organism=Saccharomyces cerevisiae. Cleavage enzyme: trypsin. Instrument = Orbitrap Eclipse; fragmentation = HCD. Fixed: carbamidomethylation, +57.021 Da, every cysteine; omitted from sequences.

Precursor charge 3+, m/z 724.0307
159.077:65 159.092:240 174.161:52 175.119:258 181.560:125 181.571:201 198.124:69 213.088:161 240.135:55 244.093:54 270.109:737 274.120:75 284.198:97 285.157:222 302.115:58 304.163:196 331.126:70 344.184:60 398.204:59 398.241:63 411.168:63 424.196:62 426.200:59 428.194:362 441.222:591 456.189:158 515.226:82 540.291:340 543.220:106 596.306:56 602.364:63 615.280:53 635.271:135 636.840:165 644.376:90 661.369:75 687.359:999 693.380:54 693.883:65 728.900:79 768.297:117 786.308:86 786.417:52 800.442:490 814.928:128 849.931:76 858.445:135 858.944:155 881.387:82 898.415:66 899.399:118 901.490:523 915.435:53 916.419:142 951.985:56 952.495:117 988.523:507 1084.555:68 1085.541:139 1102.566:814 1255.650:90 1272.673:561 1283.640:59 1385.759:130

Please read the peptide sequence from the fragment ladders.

The precursor at m/z 724.0307, charge 3+, has a neutral mass of 2169.070 Da.

y ladder (C-terminus first), start = water + proton (19.018):
y1 175.119: +156.101 = R
y2 304.163: +129.044 = E
y3 441.222: +137.059 = H
y4 540.291: +99.069 = V
y5 687.359: +147.068 = F
y6 800.442: +113.083 = L/I
y7 901.490: +101.048 = T
y8 988.523: +87.033 = S
y9 1102.566: +114.043 = N
y? 1272.673: +170.107 = a gap consistent with A + V, or G + L/I
y? 1385.759: +113.086 = L/I
Subtract the last y ion from the whole peptide (MH+): 784.32 = a gap of unknown composition

b ions: N-terminus first, starting mass one proton (1.007):
b? 270.109: +269.102 = a gap of unknown composition
b? 456.189: +186.080 = W
b? 543.220: +87.031 = S
b? 898.415: +355.195 = a gap of unknown composition

Joining the ladders at b 543.220 and y 1385.759: 242.11 = a gap consistent with N + Q

Sequence with mass gaps: [269.102]WS[242.11]L[170.107]NSTLFVHER. Read L as L or I.

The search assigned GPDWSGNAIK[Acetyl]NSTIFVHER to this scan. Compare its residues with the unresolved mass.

The gap of 269.102 is GPD, calculated 269.101.
The gap of 242.11 is GNA, calculated 242.102.
The gap of 170.107 is K[Acetyl], calculated 170.106.
Whole peptide: calculated 2169.060 Da, measured 2169.070.

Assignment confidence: 99%
Assignments:
- imm(W), 159.092
- y(1), 175.119
- int. PD, 213.088
- b(3), 270.109
- int. WS, 274.120
- int. IK[Acetyl], 284.198
- int. K[Acetyl]N, 285.157
- int. DW, 302.115
- y(2), 304.163
- y(5)(2+), 344.184
- int. IK[Acetyl]N, 398.241
- y(3)-NH3, 424.196
- a(4), 428.194
- y(3), 441.222
- b(4), 456.189
- a(5), 515.226
- y(4), 540.291
- b(5), 543.220
- y(10)(2+), 636.840
- y(5), 687.359
- y(11)(2+), 693.380
- y(11)(2+)+i, 693.883
- y(12)(2+), 728.900
- b(8)-NH3, 768.297
- y(6), 800.442
- b(9)-NH3, 881.387
- b(9), 898.415
- y(7), 901.490
- y(8), 988.523
- y(9)-H2O, 1084.555
- y(9)-NH3, 1085.541
- y(9), 1102.566
- y(10)-NH3, 1255.650
- y(10), 1272.673
- y(11), 1385.759